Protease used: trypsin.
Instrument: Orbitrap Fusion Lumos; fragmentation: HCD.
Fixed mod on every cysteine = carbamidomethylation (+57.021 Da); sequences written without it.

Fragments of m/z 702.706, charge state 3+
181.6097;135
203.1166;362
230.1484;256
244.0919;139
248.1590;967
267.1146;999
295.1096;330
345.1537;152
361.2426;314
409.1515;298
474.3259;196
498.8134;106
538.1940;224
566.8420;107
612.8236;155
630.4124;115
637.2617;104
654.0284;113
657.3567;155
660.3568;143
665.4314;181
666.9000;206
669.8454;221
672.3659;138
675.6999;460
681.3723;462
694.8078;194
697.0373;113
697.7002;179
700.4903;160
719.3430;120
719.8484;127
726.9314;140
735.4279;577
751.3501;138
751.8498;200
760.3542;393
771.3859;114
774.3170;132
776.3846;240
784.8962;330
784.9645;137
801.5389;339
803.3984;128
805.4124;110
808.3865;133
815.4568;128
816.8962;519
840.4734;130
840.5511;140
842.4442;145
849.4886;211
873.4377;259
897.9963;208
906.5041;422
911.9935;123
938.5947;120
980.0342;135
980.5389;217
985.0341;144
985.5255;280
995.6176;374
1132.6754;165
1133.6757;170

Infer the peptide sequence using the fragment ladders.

The precursor ion (m/z 702.706, charge 3+) has a neutral mass of 2105.096 Da.

From a start of water plus a proton (19.018), the y ions read from the C-terminal end:
y2 248.1590: +229.1412 = a gap that fits K + T (order open)
y3 361.2426: +113.0836 = L/I
y4 474.3259: +113.0833 = L/I
y6 700.4903: +226.1644 = perhaps L/I + L/I
y7 801.5389: +101.0486 = T
y8 938.5947: +137.0558 = H
y9 995.6176: +57.0229 = G
y10 1132.6754: +137.0578 = H
Delta mass, final y ion to intact peptide (MH+): 973.43 = unidentified residues

b-ion ladder, read starting at the N-terminus, from a single proton (1.007):
b2 295.1096: +294.1023 = a gap that fits F + M(+15.99), or M + Y (order open)
b3 409.1515: +114.0419 = N
b4 538.1940: +129.0425 = E
b5 637.2617: +99.0677 = V
b6 774.3170: +137.0553 = H

Across the two ladders, b 774.3170 to the complement of y 1132.6754: 200.12 = a gap that fits L/I + S, or T + V (order open)

These steps get as far as [294.1023]NEVH[200.12]HGHT[226.1644]LL[229.1412], leaving the gaps open. Any L could be I.

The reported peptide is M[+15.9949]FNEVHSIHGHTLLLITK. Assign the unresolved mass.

294.1023 Da is M[+15.9949]F, whose residues add up to 294.104.
200.12 Da is SI, whose residues add up to 200.116.
226.1644 Da is LL, whose residues add up to 226.168.
229.1412 Da is TK, whose residues add up to 229.143.
Its calculated mass is 2105.109 Da, and the precursor gives 2105.096.

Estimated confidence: very high
Peaks accounted for:
267.1146 → a2
248.1590 → y2
735.4279 → y13(2+)
816.8962 → b14(2+)
681.3723 → p-CH4SO(3+)
906.5041 → y16(2+)
760.3542 → b13(2+)
995.6176 → y9
801.5389 → y7
295.1096 → b2
361.2426 → y3
409.1515 → b3
873.4377 → b15(2+)
230.1484 → y2-H2O
538.1940 → b4
980.5389 → y17(2+)+i
849.4886 → y15(2+)
897.9963 → y16-NH3(2+)
666.9000 → y12(2+)
751.8498 → b13-H2O(2+)+i
474.3259 → y4
694.8078 → b12-H2O(2+)
1133.6757 → y10+i
1132.6754 → y10
700.4903 → y6
345.1537 → b3-CH4SO
244.0919 → int. NE
751.3501 → b13-H2O(2+)
784.9645 → y14(2+)
980.0342 → y17(2+)
808.3865 → b14-NH3(2+)
774.3170 → b6
840.4734 → y15-H2O(2+)
938.5947 → y8
697.0373 → p-NH3(3+)
566.8420 → y10(2+)
637.2617 → b5